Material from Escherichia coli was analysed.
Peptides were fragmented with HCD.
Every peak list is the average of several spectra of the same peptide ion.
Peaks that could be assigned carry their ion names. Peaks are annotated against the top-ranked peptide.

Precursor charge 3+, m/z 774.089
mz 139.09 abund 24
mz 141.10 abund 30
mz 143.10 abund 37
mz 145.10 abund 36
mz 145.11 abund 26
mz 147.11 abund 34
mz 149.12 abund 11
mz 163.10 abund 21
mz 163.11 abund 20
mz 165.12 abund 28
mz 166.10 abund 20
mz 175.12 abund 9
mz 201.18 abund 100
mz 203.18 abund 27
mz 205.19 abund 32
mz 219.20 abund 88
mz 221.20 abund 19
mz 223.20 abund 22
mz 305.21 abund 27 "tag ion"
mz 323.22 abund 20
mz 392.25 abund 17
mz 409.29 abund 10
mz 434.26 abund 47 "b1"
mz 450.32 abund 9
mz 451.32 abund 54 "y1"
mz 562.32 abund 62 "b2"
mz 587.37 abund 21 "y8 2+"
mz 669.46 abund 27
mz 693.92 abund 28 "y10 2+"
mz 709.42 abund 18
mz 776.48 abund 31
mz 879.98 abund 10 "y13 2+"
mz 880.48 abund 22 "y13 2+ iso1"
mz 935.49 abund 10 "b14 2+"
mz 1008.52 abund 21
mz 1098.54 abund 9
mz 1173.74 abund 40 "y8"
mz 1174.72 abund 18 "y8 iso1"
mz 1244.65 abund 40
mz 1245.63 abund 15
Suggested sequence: [iTRAQ8plex]-EQPC[Carbamidomethyl]DNVPATRPTVK[iTRAQ8plex]
ID confidence: 0.90
Modified residues: an iTRAQ 8-plex tag on the N-terminus, carbamidomethylation on C4 and an iTRAQ 8-plex tag on K15
Formula: C85[13C]14H166N28[15N]2O31S
Theoretical neutral mass: 2319.2466 Da
Matched intensity: 30%
Backbone bonds with an ion: 5 of 14
Taxon: Escherichia coli